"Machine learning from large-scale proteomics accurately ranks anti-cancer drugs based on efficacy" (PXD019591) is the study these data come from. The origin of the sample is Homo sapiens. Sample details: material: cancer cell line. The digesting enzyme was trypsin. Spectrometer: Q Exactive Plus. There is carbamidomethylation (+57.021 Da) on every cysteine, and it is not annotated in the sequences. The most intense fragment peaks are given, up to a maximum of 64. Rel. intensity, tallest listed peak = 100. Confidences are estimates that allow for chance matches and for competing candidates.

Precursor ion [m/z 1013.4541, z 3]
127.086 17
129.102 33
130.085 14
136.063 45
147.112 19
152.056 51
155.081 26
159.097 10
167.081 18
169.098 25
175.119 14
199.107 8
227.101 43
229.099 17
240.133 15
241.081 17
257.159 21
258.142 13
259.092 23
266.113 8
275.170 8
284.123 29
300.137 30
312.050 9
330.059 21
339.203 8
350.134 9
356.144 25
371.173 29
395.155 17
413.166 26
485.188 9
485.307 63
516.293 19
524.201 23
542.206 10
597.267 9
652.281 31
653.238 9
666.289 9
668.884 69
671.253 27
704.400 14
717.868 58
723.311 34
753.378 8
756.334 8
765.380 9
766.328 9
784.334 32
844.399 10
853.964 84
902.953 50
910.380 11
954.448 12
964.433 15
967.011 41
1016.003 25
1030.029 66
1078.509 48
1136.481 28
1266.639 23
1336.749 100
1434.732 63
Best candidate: GPEEEEIGS[+79.9663]PEPMAAPASASQKLS[+79.9663]PLQK
Chance of being right: 0.80
Not ruled out: GPEEEEIGS[+79.9663]PEPMAAPASAS[+79.9663]QKLSPLQK, 0.10; GPEEEEIGS[+79.9663]PEPMAAPAS[+79.9663]ASQKLSPLQK, 0.05
These differ only in where the modification sits.
Measured neutral mass: 3037.340 Da
Peaks accounted for (top candidate):
- 147.112: y1
- 275.170: y2
- 485.307: y4
- 1266.639: y11
- 1434.732: y13
- 717.868: y13++
- 902.953: y17++
- 1016.003: y19++
- 155.081: b2
- 284.123: b3
- 413.166: b4
- 542.206: b5
- 671.253: b6
- 784.334: b7
- 129.102: y1-H2O
- 130.085: y1-NH3
- 257.159: y2-H2O
- 258.142: y2-NH3
- 1336.749: y13-H3PO4
- 668.884: y13-H3PO4++
- 704.400: y14-H3PO4++
- 853.964: y17-H3PO4++
- 967.011: y19-H3PO4++
- 266.113: b3-H2O
- 395.155: b4-H2O
- 524.201: b5-H2O
- 653.238: b6-H2O
- 766.328: b7-H2O
- 910.380: b9-H3PO4
- 1136.481: b11-H3PO4
- 127.086: a2
- 756.334: a7
- 169.098: internal-AP
- 199.107: internal-PE-CO
- 227.101: internal-PE
- 229.099: internal-PM
- 240.133: internal-AAP
- 241.081: internal-EE-H2O
- 259.092: internal-EE
- 300.137: internal-PMA
- 339.203: internal-PLQ
- 356.144: internal-PEE
- 371.173: internal-PMAA
- 485.188: internal-PEEE
- 597.267: internal-PEPMAA